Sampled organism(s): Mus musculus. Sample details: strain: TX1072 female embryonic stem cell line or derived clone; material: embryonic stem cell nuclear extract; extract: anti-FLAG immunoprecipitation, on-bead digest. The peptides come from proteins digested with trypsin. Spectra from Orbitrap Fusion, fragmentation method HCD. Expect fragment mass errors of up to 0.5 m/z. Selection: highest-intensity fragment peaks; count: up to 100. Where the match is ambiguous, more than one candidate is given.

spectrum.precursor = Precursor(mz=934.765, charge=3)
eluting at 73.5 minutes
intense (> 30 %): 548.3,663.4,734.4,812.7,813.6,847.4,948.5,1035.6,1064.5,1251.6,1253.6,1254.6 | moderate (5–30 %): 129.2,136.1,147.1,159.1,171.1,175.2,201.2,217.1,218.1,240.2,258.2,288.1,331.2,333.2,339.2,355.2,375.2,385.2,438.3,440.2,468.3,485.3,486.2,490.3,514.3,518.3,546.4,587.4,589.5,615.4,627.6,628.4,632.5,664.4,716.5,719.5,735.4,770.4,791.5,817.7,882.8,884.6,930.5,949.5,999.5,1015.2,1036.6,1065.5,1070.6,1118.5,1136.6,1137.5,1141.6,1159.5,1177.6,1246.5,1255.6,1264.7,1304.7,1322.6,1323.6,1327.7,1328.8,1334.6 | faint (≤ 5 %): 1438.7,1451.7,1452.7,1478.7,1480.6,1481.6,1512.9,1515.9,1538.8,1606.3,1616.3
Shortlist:
#1 LGSLNFSTEDLSSEADTSTIADSQDAK (99%)
Mods: none; Molecular formula: C115H184N30O51; Monoisotopic mass: 2801.2727 Da; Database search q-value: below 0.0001; From protein: Protein phosphatase Slingshot homolog 1 (Ssh1, Q76I79); Position in protein: 974-1000; Taxon: Mus musculus; Measured neutral mass: 2801.273 Da
Labelled peaks:
  129.2 y1-H2O
  147.1 y1
  171.1 b2
  201.2 y2-NH3
  240.2 b3-H2O
  258.2 b3
  333.2 y3
  468.3 b5-NH3
  485.3 b5
  518.3 y10++
  548.3 y5
  615.4 b6-NH3
  632.5 b6
  663.4 y6
  664.4 y6 iso1
  719.5 b7
  734.4 y7
  735.4 y7 iso1
  847.4 y8
  884.6 b17++
  930.5 y9-H2O
  948.5 y9
  1035.6 y10
  1064.5 b10
  1065.5 b10 iso1
  1070.6 b21++
  1136.6 y11
  1137.5 y11 iso1
  1159.5 y22++ or b11-H2O
  1177.6 b11
  1251.6 y12
  1264.7 b12
  1304.7 y13-H2O
  1322.6 y13
  1323.6 y13 iso1
  1451.7 y14
  1452.7 a14
  1480.6 b14
  1481.6 b14 iso1
  1538.8 y15